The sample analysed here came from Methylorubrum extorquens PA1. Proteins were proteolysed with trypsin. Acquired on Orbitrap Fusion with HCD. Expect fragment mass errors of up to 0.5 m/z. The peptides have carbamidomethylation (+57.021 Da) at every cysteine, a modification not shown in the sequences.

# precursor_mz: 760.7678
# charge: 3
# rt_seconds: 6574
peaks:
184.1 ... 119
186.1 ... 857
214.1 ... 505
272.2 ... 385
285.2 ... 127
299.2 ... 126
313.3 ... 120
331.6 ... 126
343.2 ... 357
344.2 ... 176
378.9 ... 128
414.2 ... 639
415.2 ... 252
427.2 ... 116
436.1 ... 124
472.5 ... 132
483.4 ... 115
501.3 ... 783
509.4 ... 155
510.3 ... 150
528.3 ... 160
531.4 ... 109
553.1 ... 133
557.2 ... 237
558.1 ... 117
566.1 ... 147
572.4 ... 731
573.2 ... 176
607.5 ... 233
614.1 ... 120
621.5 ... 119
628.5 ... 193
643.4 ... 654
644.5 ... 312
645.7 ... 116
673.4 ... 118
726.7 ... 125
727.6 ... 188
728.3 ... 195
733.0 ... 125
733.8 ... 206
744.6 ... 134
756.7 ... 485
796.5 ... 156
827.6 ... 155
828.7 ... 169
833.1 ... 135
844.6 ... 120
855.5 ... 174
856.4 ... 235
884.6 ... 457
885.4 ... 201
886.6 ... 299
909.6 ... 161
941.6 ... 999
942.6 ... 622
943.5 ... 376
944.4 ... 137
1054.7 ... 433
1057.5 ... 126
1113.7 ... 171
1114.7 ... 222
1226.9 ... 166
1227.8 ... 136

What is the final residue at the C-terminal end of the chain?
Arginine, written R.

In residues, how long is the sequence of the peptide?
A total of 26 residues.

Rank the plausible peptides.
NVAGALFAGAALGLIGGAIAASAAPR
Conf.: high

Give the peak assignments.
186.1: a2; 214.1: b2; 272.2: y2; 285.2: b3; 343.2: y3; 378.9: y8 2+; 414.2: y4; 415.2: y4 isotope; 483.4: y5-H2O; 501.3: y5; 572.4: y6; 573.2: y6 isotope; 614.1: b14 2+; 643.4: y7; 644.5: y7 isotope; 673.4: b7; 727.6: b17 2+; 744.6: b8; 756.7: y8; 827.6: y9; 884.6: y10; 885.4: y10 isotope; 941.6: y11; 942.6: y11 isotope; 1054.7: y12; 1113.7: b13; 1226.9: b14; 1227.8: b14 isotope

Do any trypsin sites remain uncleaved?
None were missed.

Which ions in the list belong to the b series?
b2, b3, b7, b8, b13, b14 and b17.